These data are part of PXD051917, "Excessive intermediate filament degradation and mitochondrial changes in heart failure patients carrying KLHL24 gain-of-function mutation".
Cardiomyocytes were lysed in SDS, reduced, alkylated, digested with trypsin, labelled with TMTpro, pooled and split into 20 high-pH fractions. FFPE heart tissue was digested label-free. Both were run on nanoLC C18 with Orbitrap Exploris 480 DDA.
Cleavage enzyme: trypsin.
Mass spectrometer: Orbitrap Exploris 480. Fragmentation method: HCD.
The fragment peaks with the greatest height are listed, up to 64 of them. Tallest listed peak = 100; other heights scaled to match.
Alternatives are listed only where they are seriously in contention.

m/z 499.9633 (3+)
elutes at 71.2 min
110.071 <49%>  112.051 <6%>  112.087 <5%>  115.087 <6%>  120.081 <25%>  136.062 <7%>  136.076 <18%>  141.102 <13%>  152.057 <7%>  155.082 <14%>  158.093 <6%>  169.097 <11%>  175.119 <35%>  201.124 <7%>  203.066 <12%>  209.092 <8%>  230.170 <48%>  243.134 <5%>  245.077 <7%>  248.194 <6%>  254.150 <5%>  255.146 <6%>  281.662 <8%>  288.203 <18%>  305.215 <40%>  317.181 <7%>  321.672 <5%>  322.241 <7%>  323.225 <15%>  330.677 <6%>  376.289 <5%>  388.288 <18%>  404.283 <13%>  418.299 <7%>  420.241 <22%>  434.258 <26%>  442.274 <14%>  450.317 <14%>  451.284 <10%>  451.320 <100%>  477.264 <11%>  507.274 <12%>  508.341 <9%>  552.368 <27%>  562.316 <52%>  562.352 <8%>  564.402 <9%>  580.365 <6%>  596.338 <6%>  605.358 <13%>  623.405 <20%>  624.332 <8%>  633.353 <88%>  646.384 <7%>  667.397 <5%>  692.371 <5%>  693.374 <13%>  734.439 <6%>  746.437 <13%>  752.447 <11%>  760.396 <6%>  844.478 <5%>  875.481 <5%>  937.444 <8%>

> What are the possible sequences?
(+304.21)-EQALEATK(+304.21)
Assignment confidence: 0.99

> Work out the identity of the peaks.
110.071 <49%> [?]  112.051 <6%> [?]  112.087 <5%> [?]  115.087 <6%> [?]  120.081 <25%> [?]  136.062 <7%> [?]  136.076 <18%> [?]  141.102 <13%> [?]  152.057 <7%> [?]  155.082 <14%> [?]  158.093 <6%> [?]  169.097 <11%> [?]  175.119 <35%> [?]  201.124 <7%> [?]  203.066 <12%> [?]  209.092 <8%> [?]  230.170 <48%> [?]  243.134 <5%> [?]  245.077 <7%> [?]  248.194 <6%> [?]  254.150 <5%> [?]  255.146 <6%> [?]  281.662 <8%> [?]  288.203 <18%> [?]  305.215 <40%> [cleaved tag]  317.181 <7%> [?]  321.672 <5%> [?]  322.241 <7%> [?]  323.225 <15%> [?]  330.677 <6%> [?]  376.289 <5%> [?]  388.288 <18%> [?]  404.283 <13%> [?]  418.299 <7%> [?]  420.241 <22%> [?]  434.258 <26%> [b_1]  442.274 <14%> [?]  450.317 <14%> [?]  451.284 <10%> [?]  451.320 <100%> [y_1]  477.264 <11%> [?]  507.274 <12%> [?]  508.341 <9%> [?]  552.368 <27%> [y_2]  562.316 <52%> [b_2]  562.352 <8%> [?]  564.402 <9%> [?]  580.365 <6%> [?]  596.338 <6%> [?]  605.358 <13%> [a_3]  623.405 <20%> [y_3]  624.332 <8%> [?]  633.353 <88%> [b_3]  646.384 <7%> [?]  667.397 <5%> [?]  692.371 <5%> [?]  693.374 <13%> [?]  734.439 <6%> [y_4-18]  746.437 <13%> [b_4]  752.447 <11%> [y_4]  760.396 <6%> [?]  844.478 <5%> [?]  875.481 <5%> [b_5]  937.444 <8%> [?]

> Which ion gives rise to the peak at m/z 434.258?
That's b_1 at m/z 434.258, in other words the first residue (E), charge 1+.